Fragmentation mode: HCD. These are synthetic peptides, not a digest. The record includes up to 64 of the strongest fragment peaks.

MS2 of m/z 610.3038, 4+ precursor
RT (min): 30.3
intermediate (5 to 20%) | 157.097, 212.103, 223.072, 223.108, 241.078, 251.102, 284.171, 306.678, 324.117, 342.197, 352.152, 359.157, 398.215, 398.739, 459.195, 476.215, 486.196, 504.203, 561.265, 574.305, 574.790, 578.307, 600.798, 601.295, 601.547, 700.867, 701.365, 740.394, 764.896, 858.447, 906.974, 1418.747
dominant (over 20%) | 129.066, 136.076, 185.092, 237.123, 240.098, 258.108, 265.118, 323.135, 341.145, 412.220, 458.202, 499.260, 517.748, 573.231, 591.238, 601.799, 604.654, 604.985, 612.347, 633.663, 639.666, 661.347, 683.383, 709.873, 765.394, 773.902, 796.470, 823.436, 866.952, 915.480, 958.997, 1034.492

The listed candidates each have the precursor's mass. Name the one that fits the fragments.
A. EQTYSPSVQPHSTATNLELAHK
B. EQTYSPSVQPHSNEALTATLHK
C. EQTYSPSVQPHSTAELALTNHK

(C)
b and y ion matches: 13 for A, 13 for B and 21 for C.

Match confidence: very strong
Annotated peaks: y2 +HK (284.171); y3 +N (398.215); y4 +T (499.260); y5 +L (612.347); y5(2+) (306.678); y6 +A (683.383); y6(2+) (342.197); y7 +L (796.470); y7(2+) (398.739); y12(2+) (661.347); y13 +P (1418.747); y13(2+) (709.873); y14(2+) +Q (773.902); y15(2+) +V (823.436); y16(2+) +S (866.952); y16(3+) (578.307); y17(2+) +P (915.480); y18(2+) +S (958.997); y18(3+) (639.666); b2 +EQ (258.108); b3 +T (359.157); y13-H2O(2+) (700.867); y13-NH3(2+) (701.365); y14-H2O(2+) (764.896); y14-NH3(2+) (765.394); y16-NH3(2+) (858.447); y17-NH3(2+) (906.974); b2-H2O (240.098); b3-H2O (341.145); b4-H2O (504.203); b5-H2O (591.238); int(SP-CO) (157.097); int(SP) (185.092); int(YS-CO) (223.108); int(TY-CO) (237.123); int(YS) (251.102); int(TY) (265.118); int(TYS) (352.152); int(PSVQ) (412.220); immonium Y (136.076)